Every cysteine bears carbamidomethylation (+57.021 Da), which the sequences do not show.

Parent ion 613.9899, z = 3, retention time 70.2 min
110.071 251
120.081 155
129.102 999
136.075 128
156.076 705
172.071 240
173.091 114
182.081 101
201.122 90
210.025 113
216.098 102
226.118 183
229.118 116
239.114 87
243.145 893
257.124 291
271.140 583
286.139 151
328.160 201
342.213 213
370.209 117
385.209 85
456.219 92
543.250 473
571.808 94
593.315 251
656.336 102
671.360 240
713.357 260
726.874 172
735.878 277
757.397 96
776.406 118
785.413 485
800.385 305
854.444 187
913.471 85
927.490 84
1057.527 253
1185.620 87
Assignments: {"156.076": "y1", "257.124": "y2", "328.160": "y3", "456.219": "y4", "543.250": "y5", "656.336": "y6", "713.357": "y7", "800.385": "y8", "913.471": "y9", "1057.527": "y11", "1185.620": "y12", "593.315": "y12++", "671.360": "y14++", "735.878": "y15++", "785.413": "y16++", "172.071": "b3", "271.140": "b4", "370.209": "b5", "927.490": "b11", "239.114": "y2-H2O", "726.874": "y15-H2O++", "776.406": "y16-H2O++", "243.145": "a4", "342.213": "a5", "173.091": "internal AT", "201.122": "internal SL", "216.098": "internal SQ", "229.118": "internal VE", "286.139": "internal VEG", "385.209": "internal GVVE", "110.071": "imm(H)"}
What it could be:
1. GGGVVEGVKGSLSGLSQATH (confident, 99%)
Modifications: none
Calculated monoisotopic mass: 1838.9486 Da
Mass error: -0.4 ppm
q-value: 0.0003
Protein match: Transmembrane and coiled-coil domains protein 2 (TMCC2, O75069)
Species: Homo sapiens
Stretches of unproven order: G7-V8, G10-S11

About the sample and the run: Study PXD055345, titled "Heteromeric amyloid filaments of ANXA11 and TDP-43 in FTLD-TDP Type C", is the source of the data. The material is from Homo sapiens. Sample conditions: material: prefrontal cortex, sarkosyl-insoluble filament extract; clinical group: FTLD-TDP type C; extract: sarkosyl-insoluble, chymotrypsin digest; fraction: 1. Protein digestion was performed with chymotrypsin. Instrument and fragmentation method: Q Exactive Plus, HCD.